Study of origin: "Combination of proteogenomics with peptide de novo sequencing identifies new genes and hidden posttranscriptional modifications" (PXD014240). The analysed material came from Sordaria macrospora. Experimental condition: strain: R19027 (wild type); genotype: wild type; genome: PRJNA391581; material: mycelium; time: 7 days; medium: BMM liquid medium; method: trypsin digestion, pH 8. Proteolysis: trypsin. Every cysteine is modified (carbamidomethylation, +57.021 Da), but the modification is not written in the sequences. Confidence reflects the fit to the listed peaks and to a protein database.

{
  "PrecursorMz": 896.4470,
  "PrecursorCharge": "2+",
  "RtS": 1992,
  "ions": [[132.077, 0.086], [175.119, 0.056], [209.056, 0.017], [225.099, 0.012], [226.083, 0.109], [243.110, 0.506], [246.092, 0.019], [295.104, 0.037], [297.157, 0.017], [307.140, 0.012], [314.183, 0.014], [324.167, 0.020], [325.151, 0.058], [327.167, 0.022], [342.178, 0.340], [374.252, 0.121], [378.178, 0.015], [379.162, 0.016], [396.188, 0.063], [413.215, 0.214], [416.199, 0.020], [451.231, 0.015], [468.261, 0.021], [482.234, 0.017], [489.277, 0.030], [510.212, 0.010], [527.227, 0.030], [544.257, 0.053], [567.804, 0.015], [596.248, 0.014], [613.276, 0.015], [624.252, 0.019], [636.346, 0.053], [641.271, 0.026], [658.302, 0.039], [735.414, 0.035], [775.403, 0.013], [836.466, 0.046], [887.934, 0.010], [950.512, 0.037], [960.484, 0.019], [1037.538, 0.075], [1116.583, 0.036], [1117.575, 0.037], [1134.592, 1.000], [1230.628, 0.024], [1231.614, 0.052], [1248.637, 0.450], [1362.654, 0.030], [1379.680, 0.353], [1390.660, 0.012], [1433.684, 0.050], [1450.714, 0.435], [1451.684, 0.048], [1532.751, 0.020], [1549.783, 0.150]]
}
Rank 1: NQVAMNPSNTVFDAKR
Posterior probability: 0.99
PTMs: none
Elemental formula: C75H122N24O25S
Error: +3.4 ppm
Explained intensity: 92%
Backbone bonds with an ion: 13 of 15
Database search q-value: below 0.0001
Protein match: Heat shock protein 70 (SMACR_08900, A0A8S8ZGZ7)
Fragment matches:
1134.592  y(10)
243.110  b(2)
1248.637  y(11)
1450.714  y(13)
1379.680  y(12)
342.178  b(3)
413.215  b(4)
1549.783  y(14)
374.252  y(3)
226.083  b(2)-NH3
1037.538  y(9)
396.188  b(4)-NH3
325.151  b(3)-NH3
175.119  y(1)
636.346  y(5)
544.257  b(5)
1231.614  y(11)-NH3
1433.684  y(13)-NH3
836.466  y(7)
658.302  b(6)
1117.575  y(10)-NH3
950.512  y(8)
1116.583  y(10)-H2O
735.414  y(6)
527.227  b(5)-NH3
1362.654  y(12)-NH3
489.277  y(4)
641.271  b(6)-NH3
1230.628  y(11)-H2O
416.199  int(VAMN)
1532.751  y(14)-NH3
324.167  b(3)-H2O
246.092  int(MN)
567.804  y(10)^2
314.183  a(3)
775.403  y(14)^2
225.099  b(2)-H2O
887.934  prec-NH3^2